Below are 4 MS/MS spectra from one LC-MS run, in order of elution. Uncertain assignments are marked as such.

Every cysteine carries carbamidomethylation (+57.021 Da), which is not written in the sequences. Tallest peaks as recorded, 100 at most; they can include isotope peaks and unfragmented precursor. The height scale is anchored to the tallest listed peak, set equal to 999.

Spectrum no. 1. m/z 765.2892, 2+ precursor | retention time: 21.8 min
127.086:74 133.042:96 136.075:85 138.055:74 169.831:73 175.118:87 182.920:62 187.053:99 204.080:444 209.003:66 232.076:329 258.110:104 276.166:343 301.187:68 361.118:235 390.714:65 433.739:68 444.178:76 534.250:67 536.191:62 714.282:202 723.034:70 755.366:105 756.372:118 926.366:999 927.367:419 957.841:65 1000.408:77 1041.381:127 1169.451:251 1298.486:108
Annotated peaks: {"175.118": "y1", "276.166": "y2", "714.282": "y5", "926.366": "y7", "1041.381": "y8", "1169.451": "y10", "1298.486": "y11", "232.076": "b2", "361.118": "b3", "133.042": "a1", "204.080": "a2", "258.110": "internal AEG", "136.075": "imm(Y)", "927.367": "y7 13C"}
Ranking:
#1 CAEGADPDCYDTR [confident, 99%]
Molecular formula: C59H88N18O26S2 | Backbone bonds with an ion: 7 of 12

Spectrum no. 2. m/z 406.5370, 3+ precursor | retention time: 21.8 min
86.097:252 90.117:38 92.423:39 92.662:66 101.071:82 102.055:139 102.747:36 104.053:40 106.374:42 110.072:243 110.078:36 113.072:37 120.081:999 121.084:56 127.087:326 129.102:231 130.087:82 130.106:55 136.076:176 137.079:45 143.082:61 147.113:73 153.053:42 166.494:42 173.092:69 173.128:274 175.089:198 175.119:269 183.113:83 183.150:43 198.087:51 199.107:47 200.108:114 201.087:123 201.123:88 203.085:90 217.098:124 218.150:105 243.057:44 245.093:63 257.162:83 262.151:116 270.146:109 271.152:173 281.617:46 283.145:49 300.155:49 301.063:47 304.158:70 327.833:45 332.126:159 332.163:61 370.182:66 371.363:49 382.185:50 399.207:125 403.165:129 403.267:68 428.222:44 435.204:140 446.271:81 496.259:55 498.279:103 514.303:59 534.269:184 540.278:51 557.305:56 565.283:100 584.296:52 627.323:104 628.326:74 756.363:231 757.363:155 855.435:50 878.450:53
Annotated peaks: {"175.119": "y1", "262.151": "y2", "399.207": "y3", "200.108": "y3^2", "498.279": "y4", "627.323": "y5", "756.363": "y6", "855.435": "y7", "428.222": "y7^2", "382.185": "y3-17", "245.093": "b2-17", "102.055": "imm(E)", "110.072": "imm(H)", "120.081": "imm(F)", "121.084": "imm(F) 13C", "628.326": "y5 13C", "757.363": "y6 13C"}
Ranking:
#1 FNTVEEVHSR [confident, 99%]
Molecular formula: C52H80N16O18 | Backbone bonds with an ion: 7 of 9

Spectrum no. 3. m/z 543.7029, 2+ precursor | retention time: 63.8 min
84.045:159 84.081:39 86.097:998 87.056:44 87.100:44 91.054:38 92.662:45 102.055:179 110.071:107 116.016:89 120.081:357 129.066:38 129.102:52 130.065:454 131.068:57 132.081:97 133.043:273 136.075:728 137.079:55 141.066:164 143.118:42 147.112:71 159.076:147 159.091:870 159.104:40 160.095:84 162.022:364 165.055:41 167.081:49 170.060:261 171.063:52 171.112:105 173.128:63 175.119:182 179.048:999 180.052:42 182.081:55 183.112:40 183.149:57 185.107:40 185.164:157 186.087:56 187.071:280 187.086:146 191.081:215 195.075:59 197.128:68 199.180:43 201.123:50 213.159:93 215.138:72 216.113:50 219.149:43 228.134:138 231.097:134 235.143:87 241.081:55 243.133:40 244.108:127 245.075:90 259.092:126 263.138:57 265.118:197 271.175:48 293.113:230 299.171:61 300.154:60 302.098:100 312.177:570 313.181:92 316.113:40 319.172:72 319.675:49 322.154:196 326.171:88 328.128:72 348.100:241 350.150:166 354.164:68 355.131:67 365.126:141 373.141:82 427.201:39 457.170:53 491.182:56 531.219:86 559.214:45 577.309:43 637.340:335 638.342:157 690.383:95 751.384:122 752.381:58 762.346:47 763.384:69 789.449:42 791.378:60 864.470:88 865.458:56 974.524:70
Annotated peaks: {"179.048": "y1", "365.126": "y2", "187.071": "b2", "316.113": "b3", "559.214": "b5", "159.076": "a2", "531.219": "a5", "302.098": "internal DEG", "84.045": "imm(E-18)", "102.055": "imm(E)", "133.043": "imm(C(cam))", "136.075": "imm(Y)", "159.091": "imm(W)", "137.079": "imm(Y) 13C", "160.095": "imm(W) 13C", "180.052": "y1 13C"}
Ranking:
#1 ADEGWYWC [leaning, 80%]

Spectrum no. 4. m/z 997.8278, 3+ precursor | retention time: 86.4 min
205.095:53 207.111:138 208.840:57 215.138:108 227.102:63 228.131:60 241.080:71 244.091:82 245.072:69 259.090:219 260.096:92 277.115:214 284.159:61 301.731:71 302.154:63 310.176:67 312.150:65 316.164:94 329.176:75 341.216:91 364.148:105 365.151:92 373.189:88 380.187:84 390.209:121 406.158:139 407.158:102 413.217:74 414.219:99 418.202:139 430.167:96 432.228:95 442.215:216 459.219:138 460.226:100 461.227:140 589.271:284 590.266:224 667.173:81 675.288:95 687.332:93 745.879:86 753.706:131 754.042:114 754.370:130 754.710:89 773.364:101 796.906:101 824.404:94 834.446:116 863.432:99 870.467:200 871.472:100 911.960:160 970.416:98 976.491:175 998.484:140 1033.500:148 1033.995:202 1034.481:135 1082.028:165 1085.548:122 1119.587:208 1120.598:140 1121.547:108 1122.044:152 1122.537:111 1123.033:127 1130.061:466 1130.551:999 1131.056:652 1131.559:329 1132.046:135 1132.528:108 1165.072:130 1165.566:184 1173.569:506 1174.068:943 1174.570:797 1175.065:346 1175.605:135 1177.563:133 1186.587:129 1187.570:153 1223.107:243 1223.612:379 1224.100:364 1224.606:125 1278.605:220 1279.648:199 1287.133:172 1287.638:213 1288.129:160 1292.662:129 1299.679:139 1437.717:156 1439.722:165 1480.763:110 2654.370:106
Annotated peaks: {"773.364": "y5", "911.960": "y14^2", "976.491": "y15^2", "1033.500": "y16^2", "1082.028": "y17^2", "1130.551": "y18^2", "1174.068": "y19^2", "205.095": "b2", "418.202": "b5", "1121.547": "y18-18^2", "1165.072": "y19-18^2", "284.159": "internal VSP", "1033.995": "y16^2 13C", "1122.044": "y18-18^2 13C", "1122.537": "y18-18^2 13C2", "1123.033": "y18-18^2 13C3", "1131.056": "y18^2 13C", "1131.559": "y18^2 13C2", "1165.566": "y19-18^2 13C", "1174.570": "y19^2 13C", "1175.065": "y19^2 13C2"}
Ranking:
#1 GFGGVQVSPPNENVAIHN[Deamidated]PFRPWWER [tentative, 45%]
#2 GFGGVQVSPPNEN[Deamidated]VAIHNPFRPWWER [doubtful, 35%]
Same sequence; the site is what is uncertain.

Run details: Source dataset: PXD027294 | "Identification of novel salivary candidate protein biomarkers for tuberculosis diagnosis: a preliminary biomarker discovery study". Sample source (organism): Homo sapiens. Sample conditions: material: saliva. The peptides come from proteins digested with trypsin. Precursors were fragmented using HCD; instrument: Q Exactive.